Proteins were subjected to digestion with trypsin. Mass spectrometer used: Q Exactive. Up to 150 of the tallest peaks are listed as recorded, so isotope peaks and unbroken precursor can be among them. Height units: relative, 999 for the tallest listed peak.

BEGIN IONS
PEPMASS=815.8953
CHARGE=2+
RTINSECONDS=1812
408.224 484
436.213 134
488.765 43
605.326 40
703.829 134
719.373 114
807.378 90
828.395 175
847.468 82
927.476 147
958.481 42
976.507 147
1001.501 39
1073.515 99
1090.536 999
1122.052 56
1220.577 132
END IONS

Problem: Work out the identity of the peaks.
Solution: 605.326 is y5, 719.373 is y6 +N, 847.468 is y7 +K, 976.507 is y8 +E, 488.765 is y8²⁺, 1220.577 is y10 +ED, 703.829 is y11²⁺ +W, 958.481 is y8-H2O, 1073.515 is y9-H2O, 807.378 is p-NH3²⁺

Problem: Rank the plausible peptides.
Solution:
1. [Gln->pyro-Glu]-QLWEDEKNTESLR: confident

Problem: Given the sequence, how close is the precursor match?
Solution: The error is +7.7 ppm relative to the theoretical m/z of 815.8890.

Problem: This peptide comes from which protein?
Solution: Disease resistance protein RPP2B (RPP2B, F4JT80), residues 622 to 634; it is shared, with other genes numbering 2.